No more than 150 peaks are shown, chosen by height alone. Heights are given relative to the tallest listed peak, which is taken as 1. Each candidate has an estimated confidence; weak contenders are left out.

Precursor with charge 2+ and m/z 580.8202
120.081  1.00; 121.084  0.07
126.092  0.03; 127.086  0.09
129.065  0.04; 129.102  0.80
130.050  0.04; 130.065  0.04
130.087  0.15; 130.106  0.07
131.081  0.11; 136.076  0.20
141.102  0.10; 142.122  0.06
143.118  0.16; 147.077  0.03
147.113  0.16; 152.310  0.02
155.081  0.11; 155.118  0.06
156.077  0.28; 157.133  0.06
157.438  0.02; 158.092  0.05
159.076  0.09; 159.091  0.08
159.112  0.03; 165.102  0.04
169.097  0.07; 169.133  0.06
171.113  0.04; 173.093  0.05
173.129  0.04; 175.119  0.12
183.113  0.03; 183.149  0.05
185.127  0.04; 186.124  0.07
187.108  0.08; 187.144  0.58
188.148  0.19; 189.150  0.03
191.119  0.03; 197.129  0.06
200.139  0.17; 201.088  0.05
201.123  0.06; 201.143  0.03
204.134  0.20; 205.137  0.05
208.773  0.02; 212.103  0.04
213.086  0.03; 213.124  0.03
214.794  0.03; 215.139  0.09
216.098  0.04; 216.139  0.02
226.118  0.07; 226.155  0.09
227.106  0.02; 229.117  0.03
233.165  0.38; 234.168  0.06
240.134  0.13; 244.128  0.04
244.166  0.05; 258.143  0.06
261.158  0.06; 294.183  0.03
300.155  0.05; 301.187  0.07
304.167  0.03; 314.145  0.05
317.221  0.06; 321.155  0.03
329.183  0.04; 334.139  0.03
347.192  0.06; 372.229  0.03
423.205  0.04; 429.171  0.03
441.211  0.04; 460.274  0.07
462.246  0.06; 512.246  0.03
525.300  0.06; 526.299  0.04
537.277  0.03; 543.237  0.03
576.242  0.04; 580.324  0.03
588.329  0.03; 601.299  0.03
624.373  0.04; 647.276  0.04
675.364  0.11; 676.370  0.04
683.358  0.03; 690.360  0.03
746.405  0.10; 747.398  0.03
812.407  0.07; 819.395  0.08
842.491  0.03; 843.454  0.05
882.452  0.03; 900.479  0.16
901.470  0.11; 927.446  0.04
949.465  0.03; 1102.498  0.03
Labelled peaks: {"147.113": "y1 +K", "347.192": "y3 +AE", "460.274": "y4 +L", "588.329": "y5 +Q", "675.364": "y6 +S", "746.405": "y7 +A", "843.454": "y8 +P", "900.479": "y9 +G", "261.158": "b2 +FI", "129.102": "y1-H2O", "130.087": "y1-NH3", "258.143": "y2-H2O", "329.183": "y3-H2O", "882.452": "y9-H2O", "683.358": "b7-H2O", "233.165": "a2", "226.118": "internal-GPA", "120.081": "immonium F", "121.084": "immonium F 13C", "234.168": "a2 13C", "676.370": "y6 13C"}
Candidate peptides:
1. FIGPASQLAEK | 99%
Modified residues: none; Formula: C53H85N13O16; Theoretical neutral mass: 1159.6237 Da; Error: +1.8 ppm; Matched intensity: 38%; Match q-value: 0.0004; Measured neutral mass: 1159.626 Da; Order taken from the database: F1-I2, A9-E10

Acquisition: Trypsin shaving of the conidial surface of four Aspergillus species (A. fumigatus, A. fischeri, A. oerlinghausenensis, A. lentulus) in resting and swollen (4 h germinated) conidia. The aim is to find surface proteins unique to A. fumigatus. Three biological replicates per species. The sample: material: conidial surface peptides (trypsin shaving); medium: potato dextrose agar. Enzymatic digestion was performed using trypsin. Measured on Q Exactive HF.